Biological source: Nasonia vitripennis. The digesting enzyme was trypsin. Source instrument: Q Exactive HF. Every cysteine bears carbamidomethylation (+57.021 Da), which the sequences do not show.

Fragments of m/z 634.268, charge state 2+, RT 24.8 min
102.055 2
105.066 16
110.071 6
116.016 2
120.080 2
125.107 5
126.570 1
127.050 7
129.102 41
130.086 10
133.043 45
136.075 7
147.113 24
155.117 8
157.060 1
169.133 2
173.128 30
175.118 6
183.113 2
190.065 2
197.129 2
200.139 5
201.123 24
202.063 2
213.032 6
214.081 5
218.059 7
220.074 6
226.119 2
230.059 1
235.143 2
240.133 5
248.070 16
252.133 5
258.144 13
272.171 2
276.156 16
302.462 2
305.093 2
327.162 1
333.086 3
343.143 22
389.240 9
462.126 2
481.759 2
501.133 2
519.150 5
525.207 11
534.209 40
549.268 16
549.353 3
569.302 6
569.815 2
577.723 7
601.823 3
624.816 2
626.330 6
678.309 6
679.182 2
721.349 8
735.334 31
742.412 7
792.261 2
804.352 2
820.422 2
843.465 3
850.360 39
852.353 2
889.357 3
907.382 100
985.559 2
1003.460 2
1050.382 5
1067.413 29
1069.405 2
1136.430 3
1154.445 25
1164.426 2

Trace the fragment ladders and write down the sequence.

Precursor (2+) at m/z 634.268: neutral mass 1266.521 Da.

y ions in order from the C-terminus, measured from water plus a proton (19.018):
y1 147.113: +128.095 = K
y2 276.156: +129.043 = E
y3 389.240: +113.084 = L/I
y4 549.268: +160.028 = C(+57.02)
y5 678.309: +129.041 = E
y6 735.334: +57.025 = G
y7 850.360: +115.026 = tentatively D
y8 907.382: +57.022 = G
y9 1067.413: +160.031 = C(+57.02)
y10 1154.445: +87.032 = S
Last y -> MH+ (whole peptide): 113.08 = L/I

Combined: LSCG[115.026]GECLEK. These steps give only the mass of each gap. Read L as L or I.

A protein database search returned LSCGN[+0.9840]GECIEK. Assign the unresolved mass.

115.026 Da is N[+0.9840], whose residues add up to 115.027.
Calculated mass 1266.522 Da; observed 1266.521 Da.

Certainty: confident, 99%
Assignments: [(147.113, "y(1)"), (276.156, "y(2)"), (389.240, "y(3)"), (549.268, "y(4)"), (678.309, "y(5)"), (735.334, "y(6)"), (850.360, "y(7)"), (907.382, "y(8)"), (1067.413, "y(9)"), (534.209, "y(9)^2"), (1154.445, "y(10)"), (577.723, "y(10)^2"), (201.123, "b(2)"), (129.102, "y(1)-H2O"), (130.086, "y(1)-NH3"), (258.144, "y(2)-H2O"), (1050.382, "y(9)-NH3"), (525.207, "y(9)-H2O^2"), (1136.430, "y(10)-H2O"), (183.113, "b(2)-H2O"), (343.143, "b(3)-H2O"), (173.128, "a(2)"), (190.065, "internal CG-CO"), (218.059, "internal CG"), (220.074, "internal SC-CO"), (230.059, "internal SC-H2O"), (248.070, "internal SC"), (305.093, "internal SCG"), (333.086, "internal CGN[+0.9840]"), (462.126, "internal N[+0.9840]GEC"), (102.055, "imm(E)"), (133.043, "imm(C(cam))")]